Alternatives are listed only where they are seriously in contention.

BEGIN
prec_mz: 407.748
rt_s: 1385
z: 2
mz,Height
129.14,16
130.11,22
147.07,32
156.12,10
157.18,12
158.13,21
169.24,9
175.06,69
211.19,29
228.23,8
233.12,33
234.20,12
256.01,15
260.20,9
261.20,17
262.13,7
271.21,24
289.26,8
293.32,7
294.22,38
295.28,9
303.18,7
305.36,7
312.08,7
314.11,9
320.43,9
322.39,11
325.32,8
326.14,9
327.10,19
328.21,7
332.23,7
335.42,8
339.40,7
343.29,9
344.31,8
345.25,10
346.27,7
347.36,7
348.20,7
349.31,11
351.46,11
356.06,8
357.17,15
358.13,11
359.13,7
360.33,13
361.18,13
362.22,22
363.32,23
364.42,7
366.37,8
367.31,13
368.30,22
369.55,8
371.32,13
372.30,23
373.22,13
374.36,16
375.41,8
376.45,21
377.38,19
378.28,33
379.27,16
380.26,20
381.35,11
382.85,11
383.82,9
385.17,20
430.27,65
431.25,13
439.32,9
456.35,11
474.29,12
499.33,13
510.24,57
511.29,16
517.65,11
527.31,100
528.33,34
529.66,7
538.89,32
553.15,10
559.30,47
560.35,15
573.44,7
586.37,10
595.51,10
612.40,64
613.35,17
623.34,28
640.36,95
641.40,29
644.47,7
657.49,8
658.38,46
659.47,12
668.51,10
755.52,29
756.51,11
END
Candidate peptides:
1) RVEAAIR: low
2) RVEAALR: low
Annotated peaks for the first candidate:
y1+	175.06
y4+	430.27
y5+	559.30
y6+	658.38
b3+	385.17
b5+	527.31
b6+	640.36
y1-NH3+	158.13
b5-NH3+	510.24
b6-NH3+	623.34
a1+	129.14
a2+	228.23
a3+	357.17
y2-NH3+ or y5-H2O++	271.21
y4+ iso1	431.25
b5-NH3+ iso1	511.29
b5+ iso1	528.33
y5+ iso1	560.35
y6+ iso1	659.47

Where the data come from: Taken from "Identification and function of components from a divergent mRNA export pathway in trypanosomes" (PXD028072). Sample origin: Trypanosoma cruzi Dm28c. Sample details: strain: Dm28c; genotype: wild type. Proteins were digested with trypsin. Data were collected on LTQ Orbitrap XL ETD. MS2 resolution: low (0.5 m/z tolerance).